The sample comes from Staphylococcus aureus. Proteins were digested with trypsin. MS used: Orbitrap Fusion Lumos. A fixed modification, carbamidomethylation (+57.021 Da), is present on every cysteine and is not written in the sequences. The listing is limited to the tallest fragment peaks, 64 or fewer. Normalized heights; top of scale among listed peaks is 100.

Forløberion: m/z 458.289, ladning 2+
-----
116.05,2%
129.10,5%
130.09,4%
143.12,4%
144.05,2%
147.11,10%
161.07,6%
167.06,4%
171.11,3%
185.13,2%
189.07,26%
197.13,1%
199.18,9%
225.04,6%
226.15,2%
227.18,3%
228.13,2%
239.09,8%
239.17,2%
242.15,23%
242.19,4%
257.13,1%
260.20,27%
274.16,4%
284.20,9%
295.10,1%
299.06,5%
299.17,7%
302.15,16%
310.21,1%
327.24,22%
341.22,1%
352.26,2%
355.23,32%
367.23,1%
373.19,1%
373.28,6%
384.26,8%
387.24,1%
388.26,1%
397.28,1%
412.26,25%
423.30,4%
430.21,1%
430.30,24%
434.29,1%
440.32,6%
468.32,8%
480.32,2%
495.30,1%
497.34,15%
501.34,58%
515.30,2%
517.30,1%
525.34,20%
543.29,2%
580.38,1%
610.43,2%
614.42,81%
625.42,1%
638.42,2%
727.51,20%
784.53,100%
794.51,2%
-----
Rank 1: MGIIAGIIK (0.99)
Elemental formula: C42H78N10O10S
Monoisotopic mass: 914.5623 Da
Bonds covered: 8 of 8
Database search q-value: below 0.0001
Measured neutral mass: 914.563 Da
Stretches of unproven order: none
Fragment annotation:
-----
116.05,2% ?
129.10,5% y1-H2O
130.09,4% y1-NH3
143.12,4% internal GI-CO
144.05,2% ?
147.11,10% y1
161.07,6% a2
167.06,4% ?
171.11,3% internal GI
185.13,2% internal IA
189.07,26% b2
197.13,1% ?
199.18,9% internal II-CO
225.04,6% ?
226.15,2% ?
227.18,3% internal II
228.13,2% ?
239.09,8% ?
239.17,2% ?
242.15,23% internal IAG
242.19,4% y2-H2O
257.13,1% ?
260.20,27% y2
274.16,4% a3
284.20,9% internal GII
295.10,1% ?
299.06,5% ?
299.17,7% ?
302.15,16% b3
310.21,1% ?
327.24,22% ?
341.22,1% ?
352.26,2% ?
355.23,32% internal GIIA
367.23,1% ?
373.19,1% ?
373.28,6% y3
384.26,8% ?
387.24,1% ?
388.26,1% ?
397.28,1% ?
412.26,25% ?
423.30,4% ?
430.21,1% ?
430.30,24% y4
434.29,1% ?
440.32,6% ?
468.32,8% ?
480.32,2% ?
495.30,1% ?
497.34,15% ?
501.34,58% y5
515.30,2% a6
517.30,1% ?
525.34,20% ?
543.29,2% b6
580.38,1% ?
610.43,2% ?
614.42,81% y6
625.42,1% ?
638.42,2% ?
727.51,20% y7
784.53,100% y8
794.51,2% ?
-----